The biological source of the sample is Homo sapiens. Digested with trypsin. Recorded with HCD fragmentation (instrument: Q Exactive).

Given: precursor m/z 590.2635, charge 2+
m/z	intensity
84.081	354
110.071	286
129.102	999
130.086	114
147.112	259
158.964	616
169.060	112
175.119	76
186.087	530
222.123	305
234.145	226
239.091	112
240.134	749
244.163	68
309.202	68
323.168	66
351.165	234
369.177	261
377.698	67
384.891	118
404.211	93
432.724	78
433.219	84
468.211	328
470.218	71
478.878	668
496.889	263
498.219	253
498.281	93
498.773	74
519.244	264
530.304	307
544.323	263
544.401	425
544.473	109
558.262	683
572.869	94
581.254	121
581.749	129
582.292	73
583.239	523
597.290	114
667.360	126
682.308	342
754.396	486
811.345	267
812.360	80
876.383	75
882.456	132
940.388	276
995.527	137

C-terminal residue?
Lysine, i.e. K.

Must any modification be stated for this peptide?
Yes, modified as follows: cyclisation to pyroglutamate on the N-terminus and oxidation on M8.

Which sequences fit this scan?
[Gln->pyro-Glu]-QKEEVDSM[Oxidation]SK [secure, 99%]

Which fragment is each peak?
84.081 K-NH3 immonium, 129.102 y1-H2O, 130.086 y1-NH3, 147.112 y1, 222.123 b2-H2O, 234.145 y2, 240.134 b2, 351.165 b3-H2O, 369.177 b3, 404.211 y4-CH4SO, 468.211 y4, 498.219 b4, 519.244 y5-CH4SO, 558.262 parent-CH4SO²⁺, 581.254 parent-H2O²⁺, 581.749 parent-NH3²⁺, 583.239 y5, 597.290 b5, 682.308 y6, 811.345 y7, 940.388 y8
Probable second peptide in the scan: GQLQSHGVQAR (2+, m/z 590.81): 175.119 y1, 186.087 b2, 530.304 y5, 667.360 y6, 754.396 y7, 882.456 y8